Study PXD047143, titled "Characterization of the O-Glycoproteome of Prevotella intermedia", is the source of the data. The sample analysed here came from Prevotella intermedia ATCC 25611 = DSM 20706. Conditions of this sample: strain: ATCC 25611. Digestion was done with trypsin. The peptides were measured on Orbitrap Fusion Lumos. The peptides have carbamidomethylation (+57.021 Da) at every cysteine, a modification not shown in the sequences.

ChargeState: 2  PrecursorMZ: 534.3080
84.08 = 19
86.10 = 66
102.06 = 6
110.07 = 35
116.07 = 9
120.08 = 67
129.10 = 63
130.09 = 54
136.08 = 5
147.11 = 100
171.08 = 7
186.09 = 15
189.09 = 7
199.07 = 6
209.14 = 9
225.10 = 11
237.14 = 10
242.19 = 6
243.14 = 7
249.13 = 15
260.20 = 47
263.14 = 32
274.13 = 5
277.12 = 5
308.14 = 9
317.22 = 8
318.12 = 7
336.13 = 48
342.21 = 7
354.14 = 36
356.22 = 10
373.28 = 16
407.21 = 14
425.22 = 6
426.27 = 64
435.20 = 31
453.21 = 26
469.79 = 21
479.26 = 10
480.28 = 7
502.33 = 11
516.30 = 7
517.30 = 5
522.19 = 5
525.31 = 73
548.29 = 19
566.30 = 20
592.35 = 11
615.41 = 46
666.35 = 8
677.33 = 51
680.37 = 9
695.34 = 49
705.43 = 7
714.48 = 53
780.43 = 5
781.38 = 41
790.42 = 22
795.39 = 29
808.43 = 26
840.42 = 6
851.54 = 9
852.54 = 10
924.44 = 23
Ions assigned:
m/z 147.11: y1 +K
m/z 260.20: y2 +L
m/z 373.28: y3 +I
m/z 502.33: y4 +E
m/z 615.41: y5 +L
m/z 714.48: y6 +V
m/z 851.54: y7 +H
m/z 426.27: y7^2
m/z 469.79: y8^2 +S
m/z 354.14: b3 +ESH
m/z 453.21: b4 +V
m/z 566.30: b5 +L
m/z 695.34: b6 +E
m/z 808.43: b7 +I
m/z 129.10: y1-H2O
m/z 130.09: y1-NH3
m/z 242.19: y2-H2O
m/z 199.07: b2-H2O
m/z 336.13: b3-H2O
m/z 435.20: b4-H2O
m/z 548.29: b5-H2O
m/z 677.33: b6-H2O
m/z 790.42: b7-H2O
m/z 102.06: a1
m/z 189.09: a2
m/z 425.22: a4
m/z 780.43: a7
m/z 525.31: precursor-H2O^2
m/z 209.14: int. HV-CO
m/z 225.10: int. SH
m/z 237.14: int. HV
m/z 243.14: int. LE
m/z 342.21: int. VLE
m/z 356.22: int. LEI
m/z 479.26: int. HVLE
m/z 84.08: imm. K-NH3
m/z 86.10: imm. L/I
m/z 110.07: imm. H
Call: ESHVLEILK, almost certain
Chemical formula: C48H82N12O15
Precursor mass error: -0.8 ppm
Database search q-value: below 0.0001
Observed mass: 1066.601 Da
Residues whose order the peaks leave open: none